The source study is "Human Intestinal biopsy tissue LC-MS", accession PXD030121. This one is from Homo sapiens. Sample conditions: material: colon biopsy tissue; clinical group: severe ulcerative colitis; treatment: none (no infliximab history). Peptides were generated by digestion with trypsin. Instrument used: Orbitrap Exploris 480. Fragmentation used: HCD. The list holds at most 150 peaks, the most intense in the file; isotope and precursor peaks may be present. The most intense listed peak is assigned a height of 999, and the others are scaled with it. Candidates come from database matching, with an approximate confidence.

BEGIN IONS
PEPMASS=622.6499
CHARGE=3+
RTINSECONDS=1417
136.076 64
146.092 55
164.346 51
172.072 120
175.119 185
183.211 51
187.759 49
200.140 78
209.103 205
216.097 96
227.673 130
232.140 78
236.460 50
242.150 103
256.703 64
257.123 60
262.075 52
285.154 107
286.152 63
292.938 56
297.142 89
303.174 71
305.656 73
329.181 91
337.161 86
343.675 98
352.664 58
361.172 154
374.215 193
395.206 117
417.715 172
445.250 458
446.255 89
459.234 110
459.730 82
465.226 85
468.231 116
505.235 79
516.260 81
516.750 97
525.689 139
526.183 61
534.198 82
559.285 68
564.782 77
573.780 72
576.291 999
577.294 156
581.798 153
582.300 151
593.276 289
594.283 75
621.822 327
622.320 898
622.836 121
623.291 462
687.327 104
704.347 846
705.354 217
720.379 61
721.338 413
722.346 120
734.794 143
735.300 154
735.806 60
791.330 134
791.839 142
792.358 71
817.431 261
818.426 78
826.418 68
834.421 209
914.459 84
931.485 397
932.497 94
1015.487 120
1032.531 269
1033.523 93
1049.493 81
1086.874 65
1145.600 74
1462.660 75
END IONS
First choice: AHQQQQLTNLQMAAQR, 99%
Mods: none
Precursor mass error: -2.5 ppm
Matched intensity: 61%
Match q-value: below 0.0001
Protein: Isoform 2 of Poly(U)-binding-splicing factor PUF60 (PUF60, Q9UHX1-2)
Residues: 89-104
Explained peaks:
ion	m/z
y1	175.119
y2	303.174
y3	374.215
y4	445.250
y5	576.291
y6	704.347
y7	817.431
y8	931.485
y9	1032.531
y10	1145.600
b2	209.103
b3	337.161
b4	465.226
b5	593.276
b5++	297.142
b6	721.338
b6++	361.172
b7	834.421
b7++	417.715
b8++	468.231
b9	1049.493
b10++	581.798
y2-NH3	286.152
y6-NH3	687.327
y8-NH3	914.459
y9-NH3	1015.487
b6-NH3++	352.664
b8-H2O++	459.234
b8-NH3++	459.730
b9-H2O++	516.260
b9-NH3++	516.750
internal-TN	216.097
internal-QL	242.150
internal-QQ	257.123
internal-LTN	329.181
y4 isotope	446.255
y5 isotope	577.294
b10++ isotope	582.300
b5 isotope	594.283
y6 isotope	705.354
b6 isotope	722.346